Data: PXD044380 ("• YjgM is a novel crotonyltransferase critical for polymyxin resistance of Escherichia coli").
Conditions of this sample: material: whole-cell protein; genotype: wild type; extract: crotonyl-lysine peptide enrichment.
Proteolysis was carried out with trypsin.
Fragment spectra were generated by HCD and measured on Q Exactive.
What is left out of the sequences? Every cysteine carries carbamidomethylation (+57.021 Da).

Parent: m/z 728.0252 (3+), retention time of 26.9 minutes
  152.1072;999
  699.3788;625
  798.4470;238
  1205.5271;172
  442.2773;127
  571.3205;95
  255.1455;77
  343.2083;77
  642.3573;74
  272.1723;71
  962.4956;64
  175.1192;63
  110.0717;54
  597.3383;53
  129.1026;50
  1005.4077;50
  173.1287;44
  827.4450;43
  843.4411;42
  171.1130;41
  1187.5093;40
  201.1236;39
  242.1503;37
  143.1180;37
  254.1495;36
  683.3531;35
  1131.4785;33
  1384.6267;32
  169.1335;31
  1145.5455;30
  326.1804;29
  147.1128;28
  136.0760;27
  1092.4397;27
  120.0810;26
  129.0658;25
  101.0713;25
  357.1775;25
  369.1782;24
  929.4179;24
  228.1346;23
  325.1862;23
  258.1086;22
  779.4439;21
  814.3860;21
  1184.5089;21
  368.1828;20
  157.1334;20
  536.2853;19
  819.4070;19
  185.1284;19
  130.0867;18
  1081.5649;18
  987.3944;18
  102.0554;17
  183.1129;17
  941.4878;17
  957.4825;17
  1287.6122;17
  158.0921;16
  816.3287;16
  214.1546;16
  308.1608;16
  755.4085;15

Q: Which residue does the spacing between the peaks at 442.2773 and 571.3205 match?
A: The peaks are 129.0432 apart, matching glutamate (E) with residue mass 129.0426.

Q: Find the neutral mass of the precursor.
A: With 1.00728 as the proton mass, (m/z − 1.00728) × 3 = 2181.054 Da.

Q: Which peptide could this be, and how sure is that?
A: ISPTHFMDSDGK[Crotonyl]VGAEVAPR (prob. 99%)

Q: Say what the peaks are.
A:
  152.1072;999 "?"
  699.3788;625 "y7"
  798.4470;238 "y8"
  1205.5271;172 "?"
  442.2773;127 "y4"
  571.3205;95 "y5"
  255.1455;77 "y2-NH3"
  343.2083;77 "y3"
  642.3573;74 "y6"
  272.1723;71 "y2"
  962.4956;64 "?"
  175.1192;63 "y1"
  110.0717;54 "immonium H"
  597.3383;53 "?"
  129.1026;50 "?"
  1005.4077;50 "?"
  173.1287;44 "a2"
  827.4450;43 "?"
  843.4411;42 "?"
  171.1130;41 "internal VA"
  1187.5093;40 "?"
  201.1236;39 "b2"
  242.1503;37 "?"
  143.1180;37 "internal VA-CO"
  254.1495;36 "internal GK[Crotonyl]"
  683.3531;35 "b6"
  1131.4785;33 "b10"
  1384.6267;32 "b12"
  169.1335;31 "?"
  1145.5455;30 "?"
  326.1804;29 "y3-NH3"
  147.1128;28 "?"
  136.0760;27 "?"
  1092.4397;27 "?"
  120.0810;26 "immonium F"
  129.0658;25 "internal GA"
  101.0713;25 "internal GA-CO"
  357.1775;25 "internal VGAE"
  369.1782;24 "internal DGK[Crotonyl]"
  929.4179;24 "b8"
  228.1346;23 "internal VGA"
  325.1862;23 "?"
  258.1086;22 "internal GAE"
  779.4439;21 "?"
  814.3860;21 "b7"
  1184.5089;21 "?"
  368.1828;20 "?"
  157.1334;20 "?"
  536.2853;19 "b5"
  819.4070;19 "?"
  185.1284;19 "?"
  130.0867;18 "?"
  1081.5649;18 "?"
  987.3944;18 "?"
  102.0554;17 "immonium E"
  183.1129;17 "b2-H2O"
  941.4878;17 "?"
  957.4825;17 "?"
  1287.6122;17 "?"
  158.0921;16 "y1-NH3"
  816.3287;16 "?"
  214.1546;16 "?"
  308.1608;16 "?"
  755.4085;15 "?"

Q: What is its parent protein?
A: Periplasmic nitrate reductase, electron transfer subunit (napB, P0ABL3), residues 100 to 119.

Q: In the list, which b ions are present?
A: b2, b5, b6, b7, b8, b10 and b12.

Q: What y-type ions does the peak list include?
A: y1, y2, y3, y4, y5, y6, y7 and y8.